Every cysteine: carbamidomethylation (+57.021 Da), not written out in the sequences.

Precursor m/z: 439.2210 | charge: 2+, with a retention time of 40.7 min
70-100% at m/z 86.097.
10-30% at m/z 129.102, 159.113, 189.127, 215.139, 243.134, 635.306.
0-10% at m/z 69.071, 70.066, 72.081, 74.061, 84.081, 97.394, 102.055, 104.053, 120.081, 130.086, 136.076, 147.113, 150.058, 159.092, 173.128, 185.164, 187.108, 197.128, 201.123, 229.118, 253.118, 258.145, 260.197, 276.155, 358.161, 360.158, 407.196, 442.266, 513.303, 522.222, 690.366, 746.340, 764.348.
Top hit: IEIDMEK
Match probability: 99%
PTMs: none; Molecular formula: C37H64N8O14S; Precursor error: +1.3 ppm; Bond coverage: 6 of 6; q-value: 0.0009; From protein: Copper transport protein ATOX1 (PLOB_00018420, A0ABN8RBJ4); Location: 23-29; Neutral mass: 876.427 Da; Order not shown by the fragments: none
Fragment matches: 86.097: imm L/I | 215.139: a2 | 243.134: b2 | 635.306: y5 | 129.102: y1-H2O | 147.113: y1 | 407.196: y3 | 104.053: imm M | 258.145: y2-H2O | 276.155: y2 | 522.222: y4 | 84.081: imm K-NH3 | 764.348: y6 | 102.055: imm E | 130.086: y1-NH3 | 201.123: internal ID-CO | 746.340: y6-H2O | 229.118: internal ID | 360.158: internal IDM | 358.161: internal EID

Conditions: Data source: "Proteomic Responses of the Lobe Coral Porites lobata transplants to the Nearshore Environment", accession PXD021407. The sample comes from Porites lobata. Sample conditions: material: coral fragment; extract: host S9 post-mitochondrial protein fraction, tryptic digest. Proteolysis: trypsin. Fragmentation by HCD; spectra measured on Q Exactive.